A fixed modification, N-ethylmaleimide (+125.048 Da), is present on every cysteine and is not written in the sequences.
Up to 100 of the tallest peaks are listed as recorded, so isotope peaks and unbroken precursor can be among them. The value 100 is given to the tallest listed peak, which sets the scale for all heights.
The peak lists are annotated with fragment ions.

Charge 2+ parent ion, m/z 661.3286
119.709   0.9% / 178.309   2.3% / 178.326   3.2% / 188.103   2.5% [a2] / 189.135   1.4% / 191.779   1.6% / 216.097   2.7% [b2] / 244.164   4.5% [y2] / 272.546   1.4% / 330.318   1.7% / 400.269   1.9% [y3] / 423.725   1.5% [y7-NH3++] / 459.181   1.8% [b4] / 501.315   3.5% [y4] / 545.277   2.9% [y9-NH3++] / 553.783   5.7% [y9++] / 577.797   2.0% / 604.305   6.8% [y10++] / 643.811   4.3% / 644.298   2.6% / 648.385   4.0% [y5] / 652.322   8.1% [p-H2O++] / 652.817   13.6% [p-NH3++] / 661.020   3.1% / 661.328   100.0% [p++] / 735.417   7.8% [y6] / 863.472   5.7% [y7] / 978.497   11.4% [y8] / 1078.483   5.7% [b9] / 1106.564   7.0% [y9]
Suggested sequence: NTQDQSFTRPK
Conf.: very strong
Modifications: none; Explained intensity: 89%; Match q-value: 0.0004; Measured neutral mass: 1320.643 Da; Order taken from the database: P10-K11

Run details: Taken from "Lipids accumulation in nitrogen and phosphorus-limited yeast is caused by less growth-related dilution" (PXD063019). Species in the dataset: Yarrowia lipolytica and Rhodotorula toruloides. The sample: strain: IFO0880; material: cells; method: label-free data-dependent acquisition, Orbitrap Fusion Lumos. The protein sample was treated with trypsin for digestion. Frag. method: HCD.